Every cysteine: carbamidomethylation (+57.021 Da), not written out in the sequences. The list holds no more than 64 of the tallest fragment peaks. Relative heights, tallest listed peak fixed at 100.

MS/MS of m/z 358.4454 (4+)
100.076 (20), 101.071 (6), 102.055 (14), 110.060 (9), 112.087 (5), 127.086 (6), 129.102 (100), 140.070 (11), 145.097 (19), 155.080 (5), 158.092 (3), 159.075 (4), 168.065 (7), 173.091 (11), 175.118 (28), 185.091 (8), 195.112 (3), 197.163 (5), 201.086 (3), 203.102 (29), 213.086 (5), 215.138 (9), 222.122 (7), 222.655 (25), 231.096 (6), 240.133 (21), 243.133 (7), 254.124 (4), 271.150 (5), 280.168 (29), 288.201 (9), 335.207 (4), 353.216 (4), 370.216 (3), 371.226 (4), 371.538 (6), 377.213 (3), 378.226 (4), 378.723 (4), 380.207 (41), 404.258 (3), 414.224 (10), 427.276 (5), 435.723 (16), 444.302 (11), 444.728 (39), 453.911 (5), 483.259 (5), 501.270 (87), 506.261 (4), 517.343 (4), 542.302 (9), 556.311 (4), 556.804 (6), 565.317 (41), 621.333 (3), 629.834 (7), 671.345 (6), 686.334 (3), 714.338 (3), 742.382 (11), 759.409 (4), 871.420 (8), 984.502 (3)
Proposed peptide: ATEKLEAEDRLR, 99%
Modifications: none; Elemental formula: C59H103N19O22; Monoisotopic mass: 1429.7525 Da; Error: -0.0 ppm; Share of listed intensity explained: 66%; Bond coverage: 10 of 11
Peak annotations:
y8(2+) 501.270
y9(2+) 565.317
y6(2+) 380.207
y7(2+) 444.728
internal TE-28 203.102
y4(2+) 280.168
y1 175.118
y3(2+) 222.655
a2 145.097
y7-18(2+) 435.723
Imm-E 102.055
y6-17 742.382
y3 444.302
b2 173.091
y4-17 542.302
y2 288.201
internal LE-28 215.138
y7-17 871.420
internal LE 243.133
y10(2+) 629.834
internal TE 231.096
y9-17(2+) 556.804
y5-17 671.345
Imm-R-17 112.087
y11(3+) 453.911
internal TE-18 213.086
y3-17 427.276
b2-18 155.080
internal EKL-18 353.216
y6 759.409
y9-18(2+) 556.311
internal EKL 371.226
y9(3+) 377.213
y8-17 984.502
y1-17 158.092
internal EA 201.086

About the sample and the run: Protease for the digest: trypsin.